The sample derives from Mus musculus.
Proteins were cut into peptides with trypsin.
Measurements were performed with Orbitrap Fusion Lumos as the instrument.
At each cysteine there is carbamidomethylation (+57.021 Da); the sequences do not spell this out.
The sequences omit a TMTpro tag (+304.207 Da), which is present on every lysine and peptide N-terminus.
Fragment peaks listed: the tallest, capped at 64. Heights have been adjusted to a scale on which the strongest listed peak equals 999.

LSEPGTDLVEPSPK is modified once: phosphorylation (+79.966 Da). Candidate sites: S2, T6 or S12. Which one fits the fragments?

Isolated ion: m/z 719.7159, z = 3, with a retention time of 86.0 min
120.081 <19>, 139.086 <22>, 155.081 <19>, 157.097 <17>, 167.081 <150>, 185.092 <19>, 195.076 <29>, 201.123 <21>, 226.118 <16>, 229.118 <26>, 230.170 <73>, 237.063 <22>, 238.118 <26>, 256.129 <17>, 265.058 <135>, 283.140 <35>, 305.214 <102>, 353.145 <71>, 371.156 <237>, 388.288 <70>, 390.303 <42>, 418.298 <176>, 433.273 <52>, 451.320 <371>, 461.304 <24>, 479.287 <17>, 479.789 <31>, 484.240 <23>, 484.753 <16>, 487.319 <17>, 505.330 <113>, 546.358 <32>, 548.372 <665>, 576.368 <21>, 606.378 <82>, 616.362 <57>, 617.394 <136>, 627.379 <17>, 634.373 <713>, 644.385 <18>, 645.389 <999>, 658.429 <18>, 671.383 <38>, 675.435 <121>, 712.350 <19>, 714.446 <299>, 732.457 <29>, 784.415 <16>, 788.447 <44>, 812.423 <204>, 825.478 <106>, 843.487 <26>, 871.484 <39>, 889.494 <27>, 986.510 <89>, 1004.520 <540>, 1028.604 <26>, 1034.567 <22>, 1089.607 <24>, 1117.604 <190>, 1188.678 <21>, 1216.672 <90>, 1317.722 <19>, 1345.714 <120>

For y4 at 812.423, b7 at 1004.520 and b8 at 1117.604, S12 gives a match and placement on T6 gives none. Modification at S12 explains b3 at 634.373, y4 at 812.423 and b7 at 1004.520; modification at S2 does not. The modified site is S12, giving LSEPGTDLVEPS(+79.97)PK.

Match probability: 0.99
Peak assignments: PG internal 155.08, DL-CO internal 201.12, DL internal 229.12, PS(+79.97)-CO internal 237.06, PGT-H2O internal 238.12, PGT internal 256.13, PS(+79.97) internal 265.06, cleaved tag 305.21, SEPG internal 371.16, a1 390.30, b1 418.30, y1 451.32, PGTDL internal 484.24, b2-H2O 487.32, b2 505.33, y2 548.37, a3 606.38, b3-H2O 616.36, y3-H3PO4 617.39, b3 634.37, y4-H3PO4 714.45, b5 788.45, y4 812.42, y5-H3PO4 843.49, b6-H2O 871.48, b6 889.49, b7-H2O 986.51, b7 1004.52, a8 1089.61, b8 1117.60, a9 1188.68, b9 1216.67, a10 1317.72, b10 1345.71